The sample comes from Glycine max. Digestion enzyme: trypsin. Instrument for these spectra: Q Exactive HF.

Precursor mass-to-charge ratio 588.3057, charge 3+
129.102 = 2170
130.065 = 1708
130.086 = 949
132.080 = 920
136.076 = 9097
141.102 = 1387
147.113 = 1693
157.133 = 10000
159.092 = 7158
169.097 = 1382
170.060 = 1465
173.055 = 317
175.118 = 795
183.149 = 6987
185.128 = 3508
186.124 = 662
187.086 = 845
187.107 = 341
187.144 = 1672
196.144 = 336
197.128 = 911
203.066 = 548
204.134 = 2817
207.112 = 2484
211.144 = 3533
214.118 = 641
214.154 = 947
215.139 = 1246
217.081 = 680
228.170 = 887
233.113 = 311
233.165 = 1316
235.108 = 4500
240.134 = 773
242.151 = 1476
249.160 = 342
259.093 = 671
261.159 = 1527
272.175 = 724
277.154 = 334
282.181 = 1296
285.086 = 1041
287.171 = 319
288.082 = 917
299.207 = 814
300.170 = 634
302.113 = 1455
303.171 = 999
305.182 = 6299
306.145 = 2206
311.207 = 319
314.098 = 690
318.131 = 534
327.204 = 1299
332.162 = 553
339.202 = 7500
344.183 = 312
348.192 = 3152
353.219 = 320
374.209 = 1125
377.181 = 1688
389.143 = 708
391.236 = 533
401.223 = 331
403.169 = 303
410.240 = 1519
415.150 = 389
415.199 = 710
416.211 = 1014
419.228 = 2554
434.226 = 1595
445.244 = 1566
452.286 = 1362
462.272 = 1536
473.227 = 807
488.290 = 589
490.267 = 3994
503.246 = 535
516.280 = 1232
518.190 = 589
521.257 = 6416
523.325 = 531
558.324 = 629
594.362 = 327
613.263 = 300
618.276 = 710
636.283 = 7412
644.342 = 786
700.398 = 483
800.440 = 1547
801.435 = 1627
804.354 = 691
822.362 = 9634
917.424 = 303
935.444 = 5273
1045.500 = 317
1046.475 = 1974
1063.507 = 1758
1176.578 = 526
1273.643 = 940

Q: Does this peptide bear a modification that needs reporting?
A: No reportable modification.

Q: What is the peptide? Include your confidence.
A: ALYAAPIQIWDSETGK
Match probability: 99%
Also possible: none found

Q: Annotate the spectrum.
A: y1-18 (129.102), y1-17 (130.086), immonium Y (136.076), internal AP-28 (141.102), y1 (147.113), a2 (157.133), immonium W (159.092), internal AP (169.097), internal PI-28 (183.149), b2 (185.128), y2-18 (186.124), y2-17 (187.107), internal DS (203.066), y2 (204.134), internal YA-28 (207.112), internal PI (211.144), internal IQ-28 (214.154), internal SE (217.081), internal YA (235.108), internal AAP (240.134), internal IQ (242.151), internal LY-28 (249.160), internal IW-28 (272.175), internal LY (277.154), internal API (282.181), y3-18 (287.171), internal IW (300.170), internal WD (302.113), y3 (305.182), internal YAA (306.145), internal SET (318.131), internal PIQ (339.202), b3 (348.192), internal AAPI (353.219), internal WDS (389.143), a4 (391.236), y7-17^2 (403.169), internal APIQ (410.240), internal IWD (415.199), y4-18 (416.211), b4 (419.228), y4 (434.226), internal PIQI (452.286), a5 (462.272), b5 (490.267), y5-18 (503.246), internal WDSE (518.190), y5 (521.257), y6-18 (618.276), y6 (636.283), b7 (700.398), y7-18 (804.354), y7 (822.362), y8 (935.444), y9-18 (1045.500), y9-17 (1046.475), y9 (1063.507), y10 (1176.578), y11 (1273.643)